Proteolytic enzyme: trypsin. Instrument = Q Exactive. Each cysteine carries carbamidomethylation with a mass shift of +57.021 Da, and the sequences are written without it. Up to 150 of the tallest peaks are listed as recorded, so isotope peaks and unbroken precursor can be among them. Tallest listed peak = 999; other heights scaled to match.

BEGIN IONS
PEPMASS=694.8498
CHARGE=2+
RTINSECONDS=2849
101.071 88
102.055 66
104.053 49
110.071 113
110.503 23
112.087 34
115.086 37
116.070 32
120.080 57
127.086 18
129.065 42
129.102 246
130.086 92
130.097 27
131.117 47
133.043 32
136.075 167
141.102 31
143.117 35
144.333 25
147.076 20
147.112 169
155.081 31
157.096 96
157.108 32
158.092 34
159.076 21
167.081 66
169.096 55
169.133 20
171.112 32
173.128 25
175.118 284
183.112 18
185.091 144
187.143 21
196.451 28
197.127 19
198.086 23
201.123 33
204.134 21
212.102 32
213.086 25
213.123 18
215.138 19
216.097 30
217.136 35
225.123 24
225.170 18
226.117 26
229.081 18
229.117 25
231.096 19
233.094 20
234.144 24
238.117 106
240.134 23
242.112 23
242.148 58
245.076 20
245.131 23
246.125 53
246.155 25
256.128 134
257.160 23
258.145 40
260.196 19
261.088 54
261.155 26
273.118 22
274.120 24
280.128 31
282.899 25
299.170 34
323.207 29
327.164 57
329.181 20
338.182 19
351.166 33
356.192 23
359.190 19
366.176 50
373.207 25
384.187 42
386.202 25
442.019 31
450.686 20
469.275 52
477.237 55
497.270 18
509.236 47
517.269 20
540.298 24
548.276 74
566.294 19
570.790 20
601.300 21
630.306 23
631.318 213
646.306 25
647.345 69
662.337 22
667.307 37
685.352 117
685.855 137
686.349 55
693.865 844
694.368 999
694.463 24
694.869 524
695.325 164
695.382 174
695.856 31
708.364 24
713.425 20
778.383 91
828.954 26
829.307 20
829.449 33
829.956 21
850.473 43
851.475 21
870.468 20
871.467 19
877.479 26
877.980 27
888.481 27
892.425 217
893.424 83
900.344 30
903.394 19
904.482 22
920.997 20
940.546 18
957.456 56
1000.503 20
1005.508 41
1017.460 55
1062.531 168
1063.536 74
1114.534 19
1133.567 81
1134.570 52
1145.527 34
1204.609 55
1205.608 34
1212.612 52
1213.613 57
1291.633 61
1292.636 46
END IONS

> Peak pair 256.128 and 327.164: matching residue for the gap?
The step is 71.036; alanine (A) has residue mass 71.037 and matches it.

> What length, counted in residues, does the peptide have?
Number of residues: 14.

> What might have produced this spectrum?
PSAAGINMVASSQR - 99%

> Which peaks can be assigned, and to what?
imm(Q) = 101.07, imm(M) = 104.05, imm(R-NH3) = 112.09, a2 = 157.10, y1-H2O = 157.11, y1-NH3 = 158.09, b2-H2O = 167.08, y1 = 175.12, b2 = 185.09, b3-H2O = 238.12, VAS-H2O internal = 240.13, AGI internal = 242.15, b3 = 256.13, VAS internal = 258.15, a4 = 299.17, b4 = 327.16, a5 = 356.19, b5-H2O = 366.18, b5 = 384.19, a6 = 469.28, y4 = 477.24, b6 = 497.27, y5 = 548.28, y6 = 647.35, y7 = 778.38, y8 = 892.43, y8 isotope = 893.42, y9 = 1005.51, y10 = 1062.53, y10 isotope = 1063.54, y11 = 1133.57, y11 isotope = 1134.57, y12 = 1204.61, y12 isotope = 1205.61, y13 = 1291.63, y13 isotope = 1292.64